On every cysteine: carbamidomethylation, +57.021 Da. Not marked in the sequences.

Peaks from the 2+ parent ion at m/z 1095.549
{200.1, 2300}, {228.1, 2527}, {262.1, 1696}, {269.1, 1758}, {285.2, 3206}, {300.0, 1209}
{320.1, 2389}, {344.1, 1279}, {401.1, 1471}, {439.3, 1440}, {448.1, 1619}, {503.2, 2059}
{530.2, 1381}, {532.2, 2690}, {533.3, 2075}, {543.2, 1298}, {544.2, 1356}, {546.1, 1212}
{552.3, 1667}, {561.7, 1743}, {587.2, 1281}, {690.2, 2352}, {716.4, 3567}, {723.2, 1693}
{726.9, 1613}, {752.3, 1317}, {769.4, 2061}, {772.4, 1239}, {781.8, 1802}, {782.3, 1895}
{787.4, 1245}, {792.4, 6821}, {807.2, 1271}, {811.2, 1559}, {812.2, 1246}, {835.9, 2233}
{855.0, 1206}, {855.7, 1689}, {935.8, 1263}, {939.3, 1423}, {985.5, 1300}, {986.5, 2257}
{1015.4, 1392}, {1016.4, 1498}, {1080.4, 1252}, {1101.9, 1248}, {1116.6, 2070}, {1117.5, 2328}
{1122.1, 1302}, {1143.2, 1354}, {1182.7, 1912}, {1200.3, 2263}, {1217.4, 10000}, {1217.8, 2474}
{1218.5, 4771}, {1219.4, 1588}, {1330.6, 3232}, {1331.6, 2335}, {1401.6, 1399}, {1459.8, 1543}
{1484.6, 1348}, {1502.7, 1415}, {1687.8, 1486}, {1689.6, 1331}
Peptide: NLGAFGDGGALTTNNAAIASQAR - 99%
Elemental formula: C91H148N30O33
Calculated mass: 2189.0825 Da
Intensity explained: 33%
Bond coverage: 10 of 22
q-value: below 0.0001
Protein's organism: Trichodesmium erythraeum
Neutral mass: 2189.083 Da
Order not shown by the fragments: N1-L2, A4-F5, G6-A10, A17-I18, A19-R23
Fragment assignments:
ion	m/z
y12+	1217.4
y7+	716.4
y13+	1330.6
b3+	285.2
y5+	532.2
b2+	228.1
y13+ 13C	1331.6
a2+	200.1
y11+	1116.6
y8-H2O+	769.4
b5+	503.2
y18+	1687.8
y10+	1015.4
b6-NH3+	543.2
y8+	787.4
b9-NH3+	772.4

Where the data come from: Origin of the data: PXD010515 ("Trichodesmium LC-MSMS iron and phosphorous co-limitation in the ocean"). The biological source of the sample is Trichodesmium erythraeum IMS101. Experimental condition: strain: IMS101. For digestion, trypsin was used. For these measurements the instrument was Orbitrap Fusion. Fragment masses are of low resolution, good to about 0.5 m/z.